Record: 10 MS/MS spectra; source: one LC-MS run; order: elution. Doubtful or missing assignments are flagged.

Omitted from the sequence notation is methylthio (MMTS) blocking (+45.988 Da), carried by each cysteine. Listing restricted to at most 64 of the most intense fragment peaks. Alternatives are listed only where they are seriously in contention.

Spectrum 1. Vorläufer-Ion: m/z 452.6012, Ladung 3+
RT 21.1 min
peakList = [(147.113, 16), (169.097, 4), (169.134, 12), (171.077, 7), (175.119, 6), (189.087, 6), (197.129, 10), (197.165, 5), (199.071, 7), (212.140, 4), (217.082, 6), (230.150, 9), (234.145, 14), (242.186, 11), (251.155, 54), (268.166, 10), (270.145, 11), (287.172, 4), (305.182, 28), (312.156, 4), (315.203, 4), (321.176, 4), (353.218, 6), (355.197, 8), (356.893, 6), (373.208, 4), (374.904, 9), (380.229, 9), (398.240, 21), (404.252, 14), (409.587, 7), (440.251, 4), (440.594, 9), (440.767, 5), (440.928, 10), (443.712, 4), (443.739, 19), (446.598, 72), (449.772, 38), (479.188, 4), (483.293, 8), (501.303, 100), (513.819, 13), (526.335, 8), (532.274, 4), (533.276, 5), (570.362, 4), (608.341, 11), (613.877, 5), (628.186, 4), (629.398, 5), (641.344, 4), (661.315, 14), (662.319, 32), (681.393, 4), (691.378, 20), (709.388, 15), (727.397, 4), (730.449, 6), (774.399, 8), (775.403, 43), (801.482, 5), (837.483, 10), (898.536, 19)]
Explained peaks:
mz,ion
147.113,y1
234.145,y2
305.182,y3
404.252,y4
501.303,y5
251.155,y5++
629.398,y6
315.203,y6++
730.449,y7
801.482,y8
898.536,y9
449.772,y9++
513.819,y10++
570.362,y11++
613.877,y12++
409.587,y12+++
217.082,b2
727.397,b7
287.172,y3-H2O
483.293,y5-H2O
440.767,y9-H2O++
199.071,b2-H2O
312.156,b3-H2O
440.251,b4-H2O
608.341,b6-H2O
709.388,b7-H2O
355.197,b7-H2O++
837.483,b8-H2O
189.087,a2
446.598,precursor-H2O+++
169.097,internal PA
169.134,internal PV-CO
197.129,internal PV
212.140,internal TK-H2O
230.150,internal TK
242.186,internal LK
268.166,internal PVA
270.145,internal PAT
398.240,internal KPAT
ID: ESLKPATKPVASK
Match probability: 0.99
Next best: none
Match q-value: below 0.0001 | Order taken from the database: none

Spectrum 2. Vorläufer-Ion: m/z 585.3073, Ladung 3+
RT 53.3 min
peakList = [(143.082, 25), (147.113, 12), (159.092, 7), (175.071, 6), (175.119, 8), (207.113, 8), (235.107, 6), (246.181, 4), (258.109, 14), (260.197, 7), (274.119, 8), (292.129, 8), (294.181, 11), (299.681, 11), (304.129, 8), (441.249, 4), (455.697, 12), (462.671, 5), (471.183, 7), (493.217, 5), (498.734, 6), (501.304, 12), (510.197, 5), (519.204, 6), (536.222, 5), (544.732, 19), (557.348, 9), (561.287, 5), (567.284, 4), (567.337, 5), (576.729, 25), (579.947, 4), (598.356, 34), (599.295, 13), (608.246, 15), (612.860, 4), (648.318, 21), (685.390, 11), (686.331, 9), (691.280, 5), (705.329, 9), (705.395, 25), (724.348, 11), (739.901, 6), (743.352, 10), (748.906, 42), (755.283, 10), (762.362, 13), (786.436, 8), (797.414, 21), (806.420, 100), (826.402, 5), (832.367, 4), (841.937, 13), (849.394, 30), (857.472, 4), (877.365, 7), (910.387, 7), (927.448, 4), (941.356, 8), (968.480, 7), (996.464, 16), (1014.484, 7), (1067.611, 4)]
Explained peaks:
mz,ion
147.113,y1
246.181,y2
501.304,y5
598.356,y6
299.681,y6++
685.390,y7
786.436,y8
857.472,y9
1067.611,y11
705.395,y14++
748.906,y15++
806.420,y16++
841.937,y17++
143.082,b2
258.109,b3
968.480,b10
739.901,y15-H2O++
797.414,y16-H2O++
ID: AADSGERPLATSPPGTVK
Match probability: 0.99
Next best: none
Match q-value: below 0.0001 | Order taken from the database: G5-R7, P8-L9, P14-T16
Further peaks fit a co-eluting peptide: SSFSNSADDIK, charge 2, m/z 585.77; its peaks: b2 175.071, y2 260.197, y5 561.287, y6 648.318, y7 762.362, y8 849.394, y9 996.464

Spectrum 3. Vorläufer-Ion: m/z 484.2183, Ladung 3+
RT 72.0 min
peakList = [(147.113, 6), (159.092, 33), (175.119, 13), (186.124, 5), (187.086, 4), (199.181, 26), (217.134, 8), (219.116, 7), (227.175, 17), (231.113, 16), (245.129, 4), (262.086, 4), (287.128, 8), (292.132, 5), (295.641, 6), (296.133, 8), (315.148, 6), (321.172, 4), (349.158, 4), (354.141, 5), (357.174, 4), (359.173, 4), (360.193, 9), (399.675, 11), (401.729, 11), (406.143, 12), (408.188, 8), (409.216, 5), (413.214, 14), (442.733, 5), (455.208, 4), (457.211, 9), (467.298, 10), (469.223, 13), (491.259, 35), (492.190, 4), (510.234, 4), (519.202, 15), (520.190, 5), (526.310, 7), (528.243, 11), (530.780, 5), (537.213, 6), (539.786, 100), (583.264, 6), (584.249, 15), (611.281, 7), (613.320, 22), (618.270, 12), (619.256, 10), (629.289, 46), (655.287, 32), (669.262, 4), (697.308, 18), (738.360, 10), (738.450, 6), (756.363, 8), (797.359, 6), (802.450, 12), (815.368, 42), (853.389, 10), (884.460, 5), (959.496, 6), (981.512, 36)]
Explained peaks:
mz,ion
147.113,y1
413.214,y3
528.243,y4
629.289,y5
315.148,y5++
815.368,y6
408.188,y6++
537.213,b4
510.234,y4-H2O
611.281,y5-H2O
797.359,y6-H2O
399.675,y6-NH3++
359.173,b3-CH4SO
406.143,b3-NH3
519.202,b4-H2O
520.190,b4-NH3
618.270,b5-H2O
619.256,b5-NH3
354.141,internal TDH
159.092,W immonium
ID: QFM(ox)NVWTDHEK
Match probability: 0.99
Next best: none
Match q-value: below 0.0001 | Order taken from the database: Q1-N4, H9-E10
Further peaks fit a co-eluting peptide: LLFPPKDDHTLR, charge 3, m/z 484.61; its peaks: y1 175.119, b2 227.175, y4 526.310, y6 756.363, y7 884.460, y8 981.512

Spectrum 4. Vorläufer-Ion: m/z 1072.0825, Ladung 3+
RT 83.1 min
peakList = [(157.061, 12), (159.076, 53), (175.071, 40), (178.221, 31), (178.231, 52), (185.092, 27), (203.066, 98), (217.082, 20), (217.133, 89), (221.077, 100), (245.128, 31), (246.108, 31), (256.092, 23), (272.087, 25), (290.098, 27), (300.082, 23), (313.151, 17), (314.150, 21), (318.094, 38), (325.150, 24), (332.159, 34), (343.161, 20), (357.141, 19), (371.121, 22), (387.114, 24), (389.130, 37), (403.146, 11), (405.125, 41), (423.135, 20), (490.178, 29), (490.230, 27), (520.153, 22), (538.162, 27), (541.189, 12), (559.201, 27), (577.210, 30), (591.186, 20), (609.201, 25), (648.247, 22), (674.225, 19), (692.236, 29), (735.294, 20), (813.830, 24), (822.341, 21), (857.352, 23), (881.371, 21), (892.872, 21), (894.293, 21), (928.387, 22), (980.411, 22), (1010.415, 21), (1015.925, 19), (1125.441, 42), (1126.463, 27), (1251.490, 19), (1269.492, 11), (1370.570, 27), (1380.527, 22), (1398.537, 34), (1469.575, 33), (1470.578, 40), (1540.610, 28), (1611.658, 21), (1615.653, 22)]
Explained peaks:
mz,ion
221.077,y2
423.135,y4
538.162,y5
609.201,y6
159.076,b2
246.108,b3
343.161,b4
490.230,b5
203.066,y2-H2O
318.094,y3-H2O
405.125,y4-H2O
520.153,y5-H2O
591.186,y6-H2O
894.293,y9-H2O
325.150,b4-H2O
272.087,internal SDS-H2O
290.098,internal SDS
314.150,internal SPF-H2O
332.159,internal SPF
389.130,internal EDGS
403.146,internal SEAD
ID: SASPFPSGSEHSAQEDGSEAAASDSSEADSDSD
Match probability: 0.90
Next best: none
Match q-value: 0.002 | Order taken from the database: S1-A2, P6-E27, S30-D31, S32-D33

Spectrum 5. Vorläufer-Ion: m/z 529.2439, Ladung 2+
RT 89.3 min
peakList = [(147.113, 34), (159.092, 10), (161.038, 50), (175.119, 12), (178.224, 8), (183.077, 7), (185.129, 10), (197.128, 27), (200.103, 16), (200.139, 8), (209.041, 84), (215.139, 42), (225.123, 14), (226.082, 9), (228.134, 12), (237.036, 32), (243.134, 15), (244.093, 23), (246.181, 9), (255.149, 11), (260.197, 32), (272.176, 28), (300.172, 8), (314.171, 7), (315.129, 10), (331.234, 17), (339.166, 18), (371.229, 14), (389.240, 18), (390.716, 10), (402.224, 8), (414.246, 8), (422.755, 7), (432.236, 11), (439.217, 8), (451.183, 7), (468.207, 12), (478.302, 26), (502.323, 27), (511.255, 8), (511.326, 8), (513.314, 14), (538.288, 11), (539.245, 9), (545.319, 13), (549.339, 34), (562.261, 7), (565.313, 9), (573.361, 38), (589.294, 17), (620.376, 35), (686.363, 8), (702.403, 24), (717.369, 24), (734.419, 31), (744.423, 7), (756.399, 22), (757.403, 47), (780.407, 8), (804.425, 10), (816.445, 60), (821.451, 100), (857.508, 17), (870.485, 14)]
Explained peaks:
mz,ion
147.113,y1
260.197,y2
331.234,y3
478.302,y4
549.339,y5
620.376,y6
734.419,y7
821.451,y8
237.036,b2
804.425,y8-NH3
402.224,y8-H2O++
209.041,a2
ID: SCSNAAFALK
Match probability: 0.99
Next best: none
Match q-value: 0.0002 | Order taken from the database: S1-C2

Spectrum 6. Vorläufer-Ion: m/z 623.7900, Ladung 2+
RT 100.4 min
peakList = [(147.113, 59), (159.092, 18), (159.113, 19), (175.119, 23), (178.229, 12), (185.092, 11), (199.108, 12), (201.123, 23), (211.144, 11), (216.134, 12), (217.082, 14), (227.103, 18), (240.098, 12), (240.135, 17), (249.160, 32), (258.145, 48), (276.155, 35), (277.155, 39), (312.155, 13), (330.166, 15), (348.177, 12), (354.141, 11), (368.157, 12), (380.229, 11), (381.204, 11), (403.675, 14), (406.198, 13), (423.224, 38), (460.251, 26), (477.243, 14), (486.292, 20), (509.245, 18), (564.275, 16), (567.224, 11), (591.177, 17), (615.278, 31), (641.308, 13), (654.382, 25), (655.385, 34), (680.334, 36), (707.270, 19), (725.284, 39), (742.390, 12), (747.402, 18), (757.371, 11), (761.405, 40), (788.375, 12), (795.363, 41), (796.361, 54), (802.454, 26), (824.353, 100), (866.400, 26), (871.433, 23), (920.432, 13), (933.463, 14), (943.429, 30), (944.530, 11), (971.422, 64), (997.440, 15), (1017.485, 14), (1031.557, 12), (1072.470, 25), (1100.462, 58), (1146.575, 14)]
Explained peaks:
mz,ion
147.113,y1
276.155,y2
423.224,y3
725.284,b6
824.353,b7
971.422,b8
1100.462,b9
258.145,y2-H2O
406.198,y3-NH3
707.270,b6-H2O
354.141,b6-H2O++
403.675,b7-H2O++
796.361,a7
943.429,a8
1072.470,a9
615.278,precursor-NH3++
ID: RNCFASVFEK
Match probability: 0.99
Next best: none
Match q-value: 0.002 | Order taken from the database: R1-S6
Further peaks fit a co-eluting peptide: SKPGAAMVEMADGYAVDR, charge 3, m/z 623.29; its peaks: y1 175.119, b2 216.134, y4 460.251, y6 680.334, b8 742.390, y7 795.363, y8 866.400, b9 871.433, y9 997.440

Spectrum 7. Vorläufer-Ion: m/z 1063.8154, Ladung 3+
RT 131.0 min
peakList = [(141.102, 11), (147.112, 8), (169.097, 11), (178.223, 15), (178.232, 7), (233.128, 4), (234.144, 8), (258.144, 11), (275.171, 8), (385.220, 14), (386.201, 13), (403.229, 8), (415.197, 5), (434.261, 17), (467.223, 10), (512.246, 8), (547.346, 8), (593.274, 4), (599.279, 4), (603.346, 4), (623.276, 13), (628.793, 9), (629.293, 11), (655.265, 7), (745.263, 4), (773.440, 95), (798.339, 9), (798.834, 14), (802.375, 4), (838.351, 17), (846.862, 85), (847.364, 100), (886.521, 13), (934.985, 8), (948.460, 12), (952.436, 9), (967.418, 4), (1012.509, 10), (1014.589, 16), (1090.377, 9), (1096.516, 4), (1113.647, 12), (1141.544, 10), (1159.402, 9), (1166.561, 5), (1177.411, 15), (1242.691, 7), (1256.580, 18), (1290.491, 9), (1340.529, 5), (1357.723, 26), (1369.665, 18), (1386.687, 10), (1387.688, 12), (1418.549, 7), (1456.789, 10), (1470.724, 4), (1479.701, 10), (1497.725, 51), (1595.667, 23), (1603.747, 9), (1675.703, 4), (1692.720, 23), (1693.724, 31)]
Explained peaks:
mz,ion
147.112,y1
275.171,y2
403.229,y3
603.346,y5
948.460,y8
1595.667,y14
798.339,y14++
1692.720,y15
846.862,y15++
169.097,b2
1012.509,b9
1141.544,b10
1256.580,b11
628.793,b11++
1369.665,b12
1497.725,b13
258.144,y2-NH3
385.220,y3-H2O
386.201,y3-NH3
1675.703,y15-NH3
838.351,y15-NH3++
415.197,b4-H2O
1479.701,b13-H2O
141.102,a2
467.223,internal DTLH
629.293,b11++ 13C
798.834,y14++ 13C
847.364,y15++ 13C
1693.724,y15 13C
ID: APYTLDTLHEDLQPPGTNCESEESIQQK
Match probability: 0.90
Next best: none
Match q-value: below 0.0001 | Order taken from the database: A1-P2, Y3-H9, P15-E20, S21-E23, S24-I25

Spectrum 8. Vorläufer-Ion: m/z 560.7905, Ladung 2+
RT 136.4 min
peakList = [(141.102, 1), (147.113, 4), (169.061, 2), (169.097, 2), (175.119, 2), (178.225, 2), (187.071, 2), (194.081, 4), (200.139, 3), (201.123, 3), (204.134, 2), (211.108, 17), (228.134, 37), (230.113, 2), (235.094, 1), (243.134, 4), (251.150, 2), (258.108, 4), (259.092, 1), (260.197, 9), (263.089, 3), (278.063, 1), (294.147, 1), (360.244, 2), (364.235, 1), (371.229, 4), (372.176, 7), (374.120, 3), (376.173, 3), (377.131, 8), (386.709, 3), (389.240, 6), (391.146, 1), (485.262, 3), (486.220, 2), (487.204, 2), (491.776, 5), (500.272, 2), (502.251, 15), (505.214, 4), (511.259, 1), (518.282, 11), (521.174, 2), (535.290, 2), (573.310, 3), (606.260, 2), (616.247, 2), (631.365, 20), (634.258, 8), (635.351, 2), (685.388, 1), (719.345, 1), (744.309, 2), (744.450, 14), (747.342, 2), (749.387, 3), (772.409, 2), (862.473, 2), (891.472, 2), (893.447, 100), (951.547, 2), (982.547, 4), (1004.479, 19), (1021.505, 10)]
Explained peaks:
mz,ion
147.113,y1
260.197,y2
389.240,y3
518.282,y4
631.365,y5
744.450,y6
893.447,y7
1021.505,y8
511.259,y8++
228.134,b2
377.131,b3
371.229,y3-H2O
500.272,y4-H2O
1004.479,y8-NH3
502.251,y8-H2O++
211.108,b2-NH3
200.139,a2
235.094,internal CI-CO
243.134,internal LE
259.092,internal EE
263.089,internal CI
278.063,internal QC
372.176,internal LEE
376.173,internal CIL
391.146,internal QCI
485.262,internal ILEE
505.214,internal CILE
ID: VQCILEELK
Match probability: 0.99
Next best: none
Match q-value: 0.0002 | Order taken from the database: none

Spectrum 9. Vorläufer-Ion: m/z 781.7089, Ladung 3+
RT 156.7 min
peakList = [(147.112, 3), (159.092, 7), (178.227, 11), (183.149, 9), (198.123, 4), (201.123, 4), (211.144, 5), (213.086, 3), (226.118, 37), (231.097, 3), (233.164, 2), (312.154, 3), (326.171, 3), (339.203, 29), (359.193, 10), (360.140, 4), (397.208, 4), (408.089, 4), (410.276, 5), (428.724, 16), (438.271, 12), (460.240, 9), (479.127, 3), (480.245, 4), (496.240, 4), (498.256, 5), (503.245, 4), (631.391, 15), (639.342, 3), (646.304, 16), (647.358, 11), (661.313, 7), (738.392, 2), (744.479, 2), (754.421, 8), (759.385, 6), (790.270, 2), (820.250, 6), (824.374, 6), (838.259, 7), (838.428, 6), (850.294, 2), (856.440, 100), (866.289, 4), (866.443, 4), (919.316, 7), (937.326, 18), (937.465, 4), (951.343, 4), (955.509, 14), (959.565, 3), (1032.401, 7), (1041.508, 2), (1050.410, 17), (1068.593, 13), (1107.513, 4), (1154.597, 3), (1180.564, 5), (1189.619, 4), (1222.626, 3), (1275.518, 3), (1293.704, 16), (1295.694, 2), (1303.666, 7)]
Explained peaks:
mz,ion
147.112,y1
359.193,y3
460.240,y4
646.304,y6
759.385,y7
856.440,y8
428.724,y8++
955.509,y9
1068.593,y10
1293.704,y12
647.358,y12++
201.123,b2
866.289,b7
937.326,b8
1050.410,b9
1275.518,b11
838.428,y8-H2O
312.154,b3-H2O
919.316,b8-H2O
1032.401,b9-H2O
183.149,internal IP-CO
198.123,internal PQ-CO
211.144,internal IP
213.086,internal PD
226.118,internal PQ
231.097,internal TE
339.203,internal IPQ
360.140,internal TEE
397.208,internal PIGE
408.089,internal EEC
438.271,internal PQLV
479.127,internal CEEA
498.256,internal PIGET
ID: VTEECEEAIPQLVPIGETPDK
Match probability: 0.99
Next best: none
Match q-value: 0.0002 | Order taken from the database: V1-T2, E3-E7, P10-Q11, G16-E17, P19-D20

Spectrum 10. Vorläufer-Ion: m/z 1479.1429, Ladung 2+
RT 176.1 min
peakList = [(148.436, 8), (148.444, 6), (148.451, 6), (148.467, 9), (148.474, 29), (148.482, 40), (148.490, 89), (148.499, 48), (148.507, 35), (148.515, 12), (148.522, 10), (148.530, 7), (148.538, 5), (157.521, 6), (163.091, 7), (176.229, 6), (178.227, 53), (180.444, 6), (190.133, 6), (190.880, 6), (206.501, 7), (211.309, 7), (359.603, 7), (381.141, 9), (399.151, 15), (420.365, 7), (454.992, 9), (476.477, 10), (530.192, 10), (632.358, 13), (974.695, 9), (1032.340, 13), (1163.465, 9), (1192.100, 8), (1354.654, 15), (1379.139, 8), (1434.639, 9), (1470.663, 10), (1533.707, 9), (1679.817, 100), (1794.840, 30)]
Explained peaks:
mz,ion
632.358,y5
1354.654,y11
1679.817,y14
1794.840,y15
399.151,b4-H2O
530.192,b5-H2O
1032.340,b9-H2O
ID: EGTEMEDEELDPLDAYMEEVKEEVK
Match probability: 0.60
Next best: none

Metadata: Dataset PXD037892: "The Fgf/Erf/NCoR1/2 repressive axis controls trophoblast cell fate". This sample is of Mus musculus origin. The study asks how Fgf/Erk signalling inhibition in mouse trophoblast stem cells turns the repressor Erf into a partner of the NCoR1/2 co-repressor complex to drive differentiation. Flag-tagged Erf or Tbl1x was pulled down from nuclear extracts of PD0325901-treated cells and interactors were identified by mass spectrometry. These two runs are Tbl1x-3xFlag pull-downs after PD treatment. Proteolytic enzyme: trypsin. The fragmentation method was HCD.